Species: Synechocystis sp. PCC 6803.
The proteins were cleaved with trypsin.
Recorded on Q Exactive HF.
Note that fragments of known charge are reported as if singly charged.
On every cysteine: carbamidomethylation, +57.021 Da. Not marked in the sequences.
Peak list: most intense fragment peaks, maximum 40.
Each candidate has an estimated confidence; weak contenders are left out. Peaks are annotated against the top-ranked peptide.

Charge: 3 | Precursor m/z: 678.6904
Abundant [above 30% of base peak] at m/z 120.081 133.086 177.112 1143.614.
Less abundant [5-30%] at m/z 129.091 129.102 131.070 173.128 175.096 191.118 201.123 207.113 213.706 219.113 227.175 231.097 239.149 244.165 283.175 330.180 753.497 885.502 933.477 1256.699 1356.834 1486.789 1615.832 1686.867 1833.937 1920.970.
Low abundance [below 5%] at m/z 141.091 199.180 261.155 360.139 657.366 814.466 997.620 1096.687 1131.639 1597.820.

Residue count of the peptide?
Peptide length = 17 residues.

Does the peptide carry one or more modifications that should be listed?
No, nothing to report.

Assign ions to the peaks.
244.165,y2
657.366,y5
933.477,y7
1143.614,y9
1256.699,y10
1486.789,y12
1615.832,y13
1686.867,y14
1833.937,y15
1920.970,y16
201.123,b2
129.102,y1-H2O
1597.820,y13-H2O
330.180,b3-H2O
173.128,a2
191.118,int. FA-CO
219.113,int. FA
231.097,int. ET
360.139,int. ETE
120.081,immonium F

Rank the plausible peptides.
LSFAETELPLFEQREPK (confidence 99%)

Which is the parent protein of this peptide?
ATP synthase gamma chain (atpG, P17253), residues 60 to 76.

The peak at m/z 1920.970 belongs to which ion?
That peak, m/z 1920.970, is y16: the last 16 residues (SFAETELPLFEQREPK), charge 1+.

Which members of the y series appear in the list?
y2, y5, y7, y9, y10, y12, y13, y14, y15 and y16.